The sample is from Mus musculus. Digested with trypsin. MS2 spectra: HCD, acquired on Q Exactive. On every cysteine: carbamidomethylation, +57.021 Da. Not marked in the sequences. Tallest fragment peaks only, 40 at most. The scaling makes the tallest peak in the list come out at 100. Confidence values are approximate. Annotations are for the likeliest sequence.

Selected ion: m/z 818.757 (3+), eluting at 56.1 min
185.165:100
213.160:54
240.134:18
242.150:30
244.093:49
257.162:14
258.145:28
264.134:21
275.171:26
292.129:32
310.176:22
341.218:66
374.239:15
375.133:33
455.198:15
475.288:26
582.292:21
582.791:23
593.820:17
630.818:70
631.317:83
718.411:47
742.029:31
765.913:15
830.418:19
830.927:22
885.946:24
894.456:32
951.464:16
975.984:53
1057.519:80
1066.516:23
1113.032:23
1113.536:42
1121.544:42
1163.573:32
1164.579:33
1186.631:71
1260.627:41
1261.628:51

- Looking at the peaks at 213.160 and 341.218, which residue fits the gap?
  Taking the difference yields 128.058, in agreement with glutamine (Q), residue mass 128.059.

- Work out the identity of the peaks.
  185.165 is a2; 213.160 is b2; 242.150 is internal LQ; 257.162 is y2-H2O; 258.145 is y2-NH3; 264.134 is internal QY-CO; 275.171 is y2; 292.129 is internal QY; 341.218 is b3; 374.239 is y3; 475.288 is y4; 593.820 is y11++; 718.411 is y7; 830.418 is y15++; 830.927 is y15++ 13C; 885.946 is y16-NH3++; 894.456 is y16++; 975.984 is y17++; 1057.519 is y18++; 1113.032 is y19-NH3++; 1113.536 is y19-NH3++ 13C; 1121.544 is y19++; 1186.631 is y11

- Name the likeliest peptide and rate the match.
  VLQYYQESEKPEELGSVTVQK
Assignment confidence: 0.99

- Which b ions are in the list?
  b2 and b3.

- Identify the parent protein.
  Mitochondrial carrier homolog 2 (Mtch2, Q791V5), residues 91 to 111.

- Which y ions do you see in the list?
  y2, y3, y4, y7, y11, y15, y16, y17, y18 and y19.